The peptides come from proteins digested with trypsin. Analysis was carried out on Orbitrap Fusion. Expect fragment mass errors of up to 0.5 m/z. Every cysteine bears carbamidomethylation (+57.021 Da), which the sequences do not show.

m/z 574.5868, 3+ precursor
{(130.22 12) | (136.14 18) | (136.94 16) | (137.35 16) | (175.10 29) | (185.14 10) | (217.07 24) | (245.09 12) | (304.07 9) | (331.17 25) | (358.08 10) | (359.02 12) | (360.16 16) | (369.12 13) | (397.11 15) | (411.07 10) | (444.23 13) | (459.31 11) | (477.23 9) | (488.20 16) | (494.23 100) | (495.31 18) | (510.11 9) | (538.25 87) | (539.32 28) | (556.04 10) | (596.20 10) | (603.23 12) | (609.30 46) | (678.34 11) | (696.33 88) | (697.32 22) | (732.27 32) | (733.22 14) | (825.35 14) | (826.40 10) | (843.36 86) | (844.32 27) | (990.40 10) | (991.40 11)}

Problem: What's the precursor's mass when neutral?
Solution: 1720.739 Da, found by subtracting 1.00728 from the m/z and multiplying the difference by 3.

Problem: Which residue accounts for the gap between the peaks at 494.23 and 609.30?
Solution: The observed gap, 115.07, agrees with the residue mass of aspartate (D), 115.03.

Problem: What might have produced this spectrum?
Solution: MLDENEFFSDYGVR
Reliability: 99%
Runners-up: -

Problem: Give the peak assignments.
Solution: 175.10 (y1) | 331.17 (y3) | 494.23 (y4) | 609.30 (y5) | 696.33 (y6) | 843.36 (y7) | 990.40 (y8) | 245.09 (b2) | 360.16 (b3) | 603.23 (b5) | 732.27 (b6) | 477.23 (y4-NH3) | 678.34 (y6-H2O) | 825.35 (y7-H2O) | 217.07 (a2) | 136.14 (Imm-Y) | 495.31 (y4+i) | 697.32 (y6+i) | 733.22 (b6+i) | 844.32 (y7+i)